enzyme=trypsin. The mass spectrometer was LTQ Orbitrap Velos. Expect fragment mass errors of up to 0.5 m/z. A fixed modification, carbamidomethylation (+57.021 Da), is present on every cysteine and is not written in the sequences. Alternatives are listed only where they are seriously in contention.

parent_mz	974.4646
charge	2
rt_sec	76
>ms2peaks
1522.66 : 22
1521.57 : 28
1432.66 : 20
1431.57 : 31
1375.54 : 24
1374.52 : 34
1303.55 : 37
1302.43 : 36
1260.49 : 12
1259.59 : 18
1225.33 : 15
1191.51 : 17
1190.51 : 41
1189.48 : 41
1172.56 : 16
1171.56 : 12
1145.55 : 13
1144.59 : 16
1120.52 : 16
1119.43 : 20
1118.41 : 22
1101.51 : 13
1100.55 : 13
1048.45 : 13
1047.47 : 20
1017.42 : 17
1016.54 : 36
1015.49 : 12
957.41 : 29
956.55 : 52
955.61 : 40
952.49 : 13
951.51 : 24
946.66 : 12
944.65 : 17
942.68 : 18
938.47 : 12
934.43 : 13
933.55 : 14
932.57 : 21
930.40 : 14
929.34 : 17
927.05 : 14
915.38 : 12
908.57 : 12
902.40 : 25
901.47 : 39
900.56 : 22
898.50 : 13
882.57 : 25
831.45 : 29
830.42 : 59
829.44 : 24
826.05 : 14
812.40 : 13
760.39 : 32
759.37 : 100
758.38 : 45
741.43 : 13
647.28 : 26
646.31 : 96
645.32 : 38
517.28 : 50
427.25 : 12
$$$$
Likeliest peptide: ALLEFDDQDAALQ[+0.9840]NDIR, high, 90%
PTMs: deamidation on Q13 | Theoretical neutral mass: 1946.9222 Da | Error: -3.9 ppm | Explained intensity: 58% | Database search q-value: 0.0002 | Order not fixed by the main ion series: A1-L2, N14-R17
Fragment annotation: 517.28: y4+, 646.31: y5+, 759.37: y6+, 830.42: y7+, 901.47: y8+, 1016.54: y9+, 1144.59: y10+, 1259.59: y11+, 1374.52: y12+, 1521.57: y13+, 826.05: y14++, 882.57: y15++, 427.25: b4+, 1047.47: b9+, 1118.41: b10+, 1189.48: b11+, 1431.57: b13+, 812.40: y7-H2O+, 915.38: b8-NH3+, 1100.55: b10-H2O+, 1171.56: b11-H2O+, 1172.56: b11-NH3+, 647.28: y5+ isotope, 760.39: y6+ isotope, 831.45: y7+ isotope, 902.40: y8+ isotope, 1017.42: y9+ isotope, 1048.45: b9+ isotope, 1145.55: y10+ isotope, 1260.49: y11+ isotope, 1375.54: y12+ isotope, 1432.66: b13+ isotope, 1522.66: y13+ isotope